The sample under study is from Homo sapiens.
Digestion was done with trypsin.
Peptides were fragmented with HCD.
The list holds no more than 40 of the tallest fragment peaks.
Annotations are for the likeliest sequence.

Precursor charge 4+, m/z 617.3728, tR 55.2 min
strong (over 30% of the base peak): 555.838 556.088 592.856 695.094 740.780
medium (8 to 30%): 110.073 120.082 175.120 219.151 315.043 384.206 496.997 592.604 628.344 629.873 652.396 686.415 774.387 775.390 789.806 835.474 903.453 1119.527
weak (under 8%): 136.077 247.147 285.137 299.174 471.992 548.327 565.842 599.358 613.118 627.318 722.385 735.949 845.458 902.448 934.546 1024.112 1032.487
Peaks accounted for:
175.120  y1
599.358  y5
565.842  y9++
629.873  y10++
686.415  y11++
735.949  y12++
652.396  y17+++
695.094  y18+++
740.780  y19+++
555.838  y19++++
789.806  y20+++
592.604  y20++++
247.147  b2
384.206  b3
548.327  b10++
219.151  a2
613.118  parent-NH3++++
285.137  internal FH
110.073  imm. H
120.082  imm. F
136.077  imm. Y
556.088  y19++++ iso1
592.856  y20++++ iso1
Candidate: VFHKGRSALVLQYLRVPLVDR, almost certain
Modified residues: none
Elemental formula: C114H188N34O27
Precursor error: +9.6 ppm